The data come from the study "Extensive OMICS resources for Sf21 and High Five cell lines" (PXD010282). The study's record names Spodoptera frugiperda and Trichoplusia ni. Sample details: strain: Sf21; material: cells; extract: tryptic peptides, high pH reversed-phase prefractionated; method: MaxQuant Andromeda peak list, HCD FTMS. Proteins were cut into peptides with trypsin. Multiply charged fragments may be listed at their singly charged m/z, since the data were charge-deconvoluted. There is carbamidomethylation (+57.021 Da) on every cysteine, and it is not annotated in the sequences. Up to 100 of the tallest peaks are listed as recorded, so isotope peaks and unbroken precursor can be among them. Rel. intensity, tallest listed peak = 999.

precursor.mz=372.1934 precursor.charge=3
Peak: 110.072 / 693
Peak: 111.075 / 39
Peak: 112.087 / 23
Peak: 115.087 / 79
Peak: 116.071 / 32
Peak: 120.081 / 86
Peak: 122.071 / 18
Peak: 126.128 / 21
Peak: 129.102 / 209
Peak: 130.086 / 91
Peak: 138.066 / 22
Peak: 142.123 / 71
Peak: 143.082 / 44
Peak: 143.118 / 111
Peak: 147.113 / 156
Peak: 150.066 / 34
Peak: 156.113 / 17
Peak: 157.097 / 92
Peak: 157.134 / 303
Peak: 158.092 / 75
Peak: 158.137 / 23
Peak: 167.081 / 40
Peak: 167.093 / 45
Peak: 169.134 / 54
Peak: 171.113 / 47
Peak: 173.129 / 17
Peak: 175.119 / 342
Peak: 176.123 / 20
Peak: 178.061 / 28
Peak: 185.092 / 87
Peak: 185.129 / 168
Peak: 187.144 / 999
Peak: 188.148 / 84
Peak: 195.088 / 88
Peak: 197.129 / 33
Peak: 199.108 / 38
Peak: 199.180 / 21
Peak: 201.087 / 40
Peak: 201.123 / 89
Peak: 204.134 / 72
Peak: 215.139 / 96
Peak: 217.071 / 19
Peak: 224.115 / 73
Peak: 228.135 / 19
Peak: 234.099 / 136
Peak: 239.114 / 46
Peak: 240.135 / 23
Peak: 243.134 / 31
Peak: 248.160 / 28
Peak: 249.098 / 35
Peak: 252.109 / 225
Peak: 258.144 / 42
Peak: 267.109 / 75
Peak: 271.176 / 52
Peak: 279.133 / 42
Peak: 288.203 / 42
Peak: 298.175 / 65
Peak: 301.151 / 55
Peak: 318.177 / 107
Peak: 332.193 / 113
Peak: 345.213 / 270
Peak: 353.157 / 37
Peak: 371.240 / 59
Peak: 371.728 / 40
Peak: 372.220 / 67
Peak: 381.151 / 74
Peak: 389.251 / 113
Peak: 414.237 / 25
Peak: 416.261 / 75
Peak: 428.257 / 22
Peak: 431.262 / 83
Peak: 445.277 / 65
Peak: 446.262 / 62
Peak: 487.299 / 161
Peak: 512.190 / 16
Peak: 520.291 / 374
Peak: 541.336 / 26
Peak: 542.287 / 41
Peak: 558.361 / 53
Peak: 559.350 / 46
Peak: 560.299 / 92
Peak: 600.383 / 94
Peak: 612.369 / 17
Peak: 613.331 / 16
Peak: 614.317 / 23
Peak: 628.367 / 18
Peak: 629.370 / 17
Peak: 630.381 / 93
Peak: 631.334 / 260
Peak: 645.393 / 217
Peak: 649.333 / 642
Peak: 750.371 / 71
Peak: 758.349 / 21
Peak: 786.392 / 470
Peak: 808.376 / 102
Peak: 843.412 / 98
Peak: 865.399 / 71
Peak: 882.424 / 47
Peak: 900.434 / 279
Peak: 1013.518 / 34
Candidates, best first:
#1 TLGGHEMTLR: 99%
Mods: none; Elemental formula: C46H79N15O15S; Precursor error: -1.5 ppm; Backbone bonds with an ion: 9 of 9; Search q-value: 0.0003; Measured neutral mass: 1113.558 Da
Interpreted peaks: 110.072 -> Imm-H, 111.075 -> Imm-H isotope, 112.087 -> Imm-R-NH3, 143.118 -> internal LG-CO, 158.092 -> y(1)-NH3, 167.093 -> internal GH-CO, 171.113 -> internal LG, 175.119 -> y(1), 176.123 -> y(1) isotope, 187.144 -> a(2), 188.148 -> a(2) isotope, 195.088 -> internal GH, 197.129 -> b(2)-H2O, 215.139 -> b(2), 228.135 -> internal LGG, 239.114 -> internal HE-CO, 249.098 -> internal HE-H2O, 252.109 -> internal GGH, 267.109 -> internal HE, 271.176 -> y(2)-NH3, 288.203 -> y(2), 371.240 -> y(3)-H2O, 381.151 -> internal GGHE, 389.251 -> y(3), 520.291 -> y(4), 649.333 -> y(5), 786.392 -> y(6), 843.412 -> y(7), 882.424 -> y(8)-H2O, 900.434 -> y(8), 1013.518 -> y(9)